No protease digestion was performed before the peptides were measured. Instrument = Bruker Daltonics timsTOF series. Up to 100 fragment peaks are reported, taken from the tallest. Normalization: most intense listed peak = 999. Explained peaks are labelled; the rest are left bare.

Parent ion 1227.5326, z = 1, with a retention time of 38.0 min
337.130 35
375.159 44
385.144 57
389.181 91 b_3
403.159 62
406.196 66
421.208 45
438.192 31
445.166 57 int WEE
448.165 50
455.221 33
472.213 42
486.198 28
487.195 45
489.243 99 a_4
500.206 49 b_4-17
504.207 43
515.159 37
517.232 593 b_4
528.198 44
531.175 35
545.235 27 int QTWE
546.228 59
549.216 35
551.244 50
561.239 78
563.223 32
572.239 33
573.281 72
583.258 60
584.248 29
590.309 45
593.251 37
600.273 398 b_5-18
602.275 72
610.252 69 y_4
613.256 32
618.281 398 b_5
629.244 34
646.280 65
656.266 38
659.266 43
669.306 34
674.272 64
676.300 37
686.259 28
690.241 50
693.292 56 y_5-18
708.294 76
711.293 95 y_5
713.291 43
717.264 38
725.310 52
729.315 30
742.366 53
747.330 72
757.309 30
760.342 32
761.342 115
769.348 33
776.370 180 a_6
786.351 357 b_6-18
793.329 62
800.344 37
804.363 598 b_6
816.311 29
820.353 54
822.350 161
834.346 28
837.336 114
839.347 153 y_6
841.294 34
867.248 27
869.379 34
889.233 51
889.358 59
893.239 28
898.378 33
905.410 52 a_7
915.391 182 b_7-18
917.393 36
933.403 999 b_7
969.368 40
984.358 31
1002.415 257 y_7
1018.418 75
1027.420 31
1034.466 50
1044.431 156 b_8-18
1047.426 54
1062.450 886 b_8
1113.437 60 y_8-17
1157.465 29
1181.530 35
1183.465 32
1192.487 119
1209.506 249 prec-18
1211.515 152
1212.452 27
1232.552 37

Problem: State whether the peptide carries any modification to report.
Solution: No modification to report.

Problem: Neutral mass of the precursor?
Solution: 1226.525 Da, the result of (m/z minus 1.00728) times 1.

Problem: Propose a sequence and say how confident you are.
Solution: PQYQTWEEF
ID confidence: 99%